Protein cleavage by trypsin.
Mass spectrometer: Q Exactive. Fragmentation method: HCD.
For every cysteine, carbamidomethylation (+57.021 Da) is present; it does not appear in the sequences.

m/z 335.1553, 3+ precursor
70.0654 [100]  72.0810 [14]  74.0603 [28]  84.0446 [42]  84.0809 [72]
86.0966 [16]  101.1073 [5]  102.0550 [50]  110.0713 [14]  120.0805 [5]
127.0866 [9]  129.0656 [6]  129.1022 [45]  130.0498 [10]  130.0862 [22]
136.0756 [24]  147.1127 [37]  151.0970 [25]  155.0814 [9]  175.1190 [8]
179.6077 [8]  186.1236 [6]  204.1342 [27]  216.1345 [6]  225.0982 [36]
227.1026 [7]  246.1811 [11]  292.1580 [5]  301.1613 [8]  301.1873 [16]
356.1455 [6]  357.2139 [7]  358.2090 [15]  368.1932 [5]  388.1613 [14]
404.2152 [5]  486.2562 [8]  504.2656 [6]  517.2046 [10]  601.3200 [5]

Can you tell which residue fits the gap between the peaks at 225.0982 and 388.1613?
Taking the difference yields 163.0631, in agreement with tyrosine (Y), residue mass 163.0633.

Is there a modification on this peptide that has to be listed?
None to report.

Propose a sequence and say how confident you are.
SHYEEGPGK (99%)

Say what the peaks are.
70.07 = imm. P | 84.08 = imm. K-17 | 102.06 = imm. E | 129.10 = y1-18 | 84.04 = imm. E-18 | 147.11 = y1 | 225.10 = b2 | 74.06 = y1^2 | 204.13 = y2 | 151.10 = y3^2 | 136.08 = imm. Y | 130.09 = y1-17 | 301.19 = y3 | 358.21 = y4 | 388.16 = b3 | 110.07 = imm. H | 517.20 = b4 | 127.09 = internal GP-28 | 155.08 = internal GP | 179.61 = y4^2 | 186.12 = y2-18 | 101.11 = imm. K

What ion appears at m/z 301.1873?
m/z 301.1873 is due to y3, that is, the last 3 residues (PGK), charge 1+.

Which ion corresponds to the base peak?
The peak at m/z 70.0654 is the ion imm. P, which here means the immonium ion of proline.

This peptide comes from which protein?
Cytochrome c oxidase subunit 7C, mitochondrial (Cox7c, P17665), residues 17 to 25.

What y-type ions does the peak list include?
y1, y2, y3 and y4.